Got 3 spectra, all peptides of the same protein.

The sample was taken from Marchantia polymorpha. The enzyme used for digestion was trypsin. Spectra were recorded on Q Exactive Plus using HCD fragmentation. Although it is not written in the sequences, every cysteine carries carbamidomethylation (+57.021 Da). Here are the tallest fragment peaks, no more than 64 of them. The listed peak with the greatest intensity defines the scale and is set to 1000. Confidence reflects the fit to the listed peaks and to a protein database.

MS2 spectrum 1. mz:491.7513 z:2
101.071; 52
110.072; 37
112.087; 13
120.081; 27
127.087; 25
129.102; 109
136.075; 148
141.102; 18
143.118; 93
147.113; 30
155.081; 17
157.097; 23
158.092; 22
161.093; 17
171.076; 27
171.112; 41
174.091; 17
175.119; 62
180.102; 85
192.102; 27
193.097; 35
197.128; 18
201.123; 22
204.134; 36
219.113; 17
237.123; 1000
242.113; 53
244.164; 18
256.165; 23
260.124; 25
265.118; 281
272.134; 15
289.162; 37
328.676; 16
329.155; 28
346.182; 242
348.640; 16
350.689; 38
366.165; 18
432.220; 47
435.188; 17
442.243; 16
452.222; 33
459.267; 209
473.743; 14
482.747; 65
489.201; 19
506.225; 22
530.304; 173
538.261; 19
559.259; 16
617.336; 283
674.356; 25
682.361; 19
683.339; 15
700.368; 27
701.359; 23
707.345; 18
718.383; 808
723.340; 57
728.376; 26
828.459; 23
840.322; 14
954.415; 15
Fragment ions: imm. R-NH3 = 112.087, imm. Y = 136.075, int LG-CO = 143.118, y1-NH3 = 158.092, int LG = 171.112, y1 = 175.119, a2 = 237.123, int TSA-H2O = 242.113, int TSA = 260.124, b2 = 265.118, y3-NH3 = 272.134, y3 = 289.162, y4-NH3 = 329.155, y4 = 346.182, y8-H2O^2 = 350.689, b3 = 366.165, y9-H2O^2 = 432.220, b4-H2O = 435.188, y5-NH3 = 442.243, y5 = 459.267, p-H2O^2 = 482.747, b5-H2O = 506.225, y6 = 530.304, y7 = 617.336, y8-H2O = 700.368, y8-NH3 = 701.359, y8 = 718.383
Best hit: TYTSALGGGR - secure

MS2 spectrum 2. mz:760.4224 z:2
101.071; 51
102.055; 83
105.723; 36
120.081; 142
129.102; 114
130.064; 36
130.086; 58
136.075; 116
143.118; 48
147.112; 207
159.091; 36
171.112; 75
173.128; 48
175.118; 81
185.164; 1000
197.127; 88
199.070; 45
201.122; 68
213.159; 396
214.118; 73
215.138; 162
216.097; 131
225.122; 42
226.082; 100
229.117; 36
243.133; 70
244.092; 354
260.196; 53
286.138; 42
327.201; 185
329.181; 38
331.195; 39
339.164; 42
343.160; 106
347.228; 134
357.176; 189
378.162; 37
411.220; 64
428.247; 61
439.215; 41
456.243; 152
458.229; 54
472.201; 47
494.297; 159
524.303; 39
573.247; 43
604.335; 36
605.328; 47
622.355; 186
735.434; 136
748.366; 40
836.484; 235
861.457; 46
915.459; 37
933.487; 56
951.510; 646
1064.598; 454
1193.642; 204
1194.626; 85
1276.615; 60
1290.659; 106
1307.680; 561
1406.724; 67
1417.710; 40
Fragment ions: imm. Q = 101.071, imm. E = 102.055, imm. F = 120.081, y1-H2O = 129.102, y1-NH3 = 130.086, y1 = 147.112, int SI-CO = 173.128, a2 = 185.164, int TI-H2O = 197.127, int SI = 201.122, b2 = 213.159, int VN = 214.118, int TI = 215.138, int NE-CO = 216.097, int EL-H2O = 225.122, int NE-H2O = 226.082, int LD = 229.117, int EL = 243.133, int NE = 244.092, y2 = 260.196, b3 = 327.201, int NEL-H2O = 339.164, int VNE = 343.160, y3 = 347.228, int NEL = 357.176, a4 = 428.247, b4-NH3 = 439.215, b4 = 456.243, int NELD = 472.201, y4 = 494.297, y5-NH3 = 605.328, y5 = 622.355, y6 = 735.434, y7 = 836.484, y8 = 951.510, y9 = 1064.598, y10 = 1193.642, y11-NH3 = 1290.659, y11 = 1307.680
Best hit: IVNELDTIQFSIK - secure

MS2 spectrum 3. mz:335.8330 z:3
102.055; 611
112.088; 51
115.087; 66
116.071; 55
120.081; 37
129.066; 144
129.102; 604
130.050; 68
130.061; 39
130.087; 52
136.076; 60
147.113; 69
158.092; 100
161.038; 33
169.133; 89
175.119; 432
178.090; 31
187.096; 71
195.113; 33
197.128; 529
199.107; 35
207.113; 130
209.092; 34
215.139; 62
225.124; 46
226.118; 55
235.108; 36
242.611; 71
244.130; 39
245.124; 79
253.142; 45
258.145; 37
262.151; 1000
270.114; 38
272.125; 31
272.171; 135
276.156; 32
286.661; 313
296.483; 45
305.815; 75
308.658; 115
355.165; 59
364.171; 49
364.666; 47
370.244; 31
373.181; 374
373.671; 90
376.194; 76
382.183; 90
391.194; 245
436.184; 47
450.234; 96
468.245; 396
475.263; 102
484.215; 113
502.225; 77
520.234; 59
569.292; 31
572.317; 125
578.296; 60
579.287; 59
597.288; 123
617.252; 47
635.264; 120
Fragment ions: a1 = 102.055, imm. R-NH3 = 112.088, y1-NH3 = 158.092, y1 = 175.119, y3-H2O^2 = 187.096, a2 = 215.139, b2-H2O = 225.124, int KD = 244.130, y2-NH3 = 245.124, y2 = 262.151, y3-H2O = 373.181, y6-NH3^2 = 373.671, y6^2 = 382.183, y3 = 391.194, b4-H2O = 468.245, y4-H2O = 502.225, y4 = 520.234, b5-H2O = 597.288, y5-H2O = 617.252, y5 = 635.264
Best hit: EIKDEESR - secure

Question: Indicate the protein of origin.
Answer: t-SNARE coiled-coil homology domain-containing protein (AXG93_2752s1620, A0A176VTR7).

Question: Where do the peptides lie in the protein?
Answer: EIKDEESR (66-73), TYTSALGGGR (102-111), IVNELDTIQFSIK (167-179).

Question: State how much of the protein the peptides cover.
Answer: 31 of 250 amino acid residues (12%).